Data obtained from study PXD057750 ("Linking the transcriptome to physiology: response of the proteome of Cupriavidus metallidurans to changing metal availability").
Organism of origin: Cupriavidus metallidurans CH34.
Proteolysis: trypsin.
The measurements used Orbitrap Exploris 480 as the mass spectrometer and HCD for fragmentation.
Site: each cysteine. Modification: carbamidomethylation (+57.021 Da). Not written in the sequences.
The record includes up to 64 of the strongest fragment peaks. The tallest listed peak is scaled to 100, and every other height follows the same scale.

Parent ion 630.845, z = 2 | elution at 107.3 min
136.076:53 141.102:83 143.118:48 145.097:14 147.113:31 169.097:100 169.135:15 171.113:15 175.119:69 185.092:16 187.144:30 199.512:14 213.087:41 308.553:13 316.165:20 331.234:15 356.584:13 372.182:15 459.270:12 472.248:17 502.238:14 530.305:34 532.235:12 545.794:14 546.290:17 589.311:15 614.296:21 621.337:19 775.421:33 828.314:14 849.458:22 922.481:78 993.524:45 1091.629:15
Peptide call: GIPAFSVEEALK
Certainty: secure, 99%
Monoisotopic mass: 1259.6762 Da; Cleavages seen: 6 of 11; Organism: Cupriavidus metallidurans; Observed mass: 1259.675 Da; Order not fixed by the main ion series: G1-I2, S6-E9, A10-L11
Fragment matches:
  143.12 a2
  147.11 y1
  171.11 b2
  316.17 int(PAF)
  331.23 y3
  545.79 y10++
  775.42 y7
  922.48 y8
  993.52 y9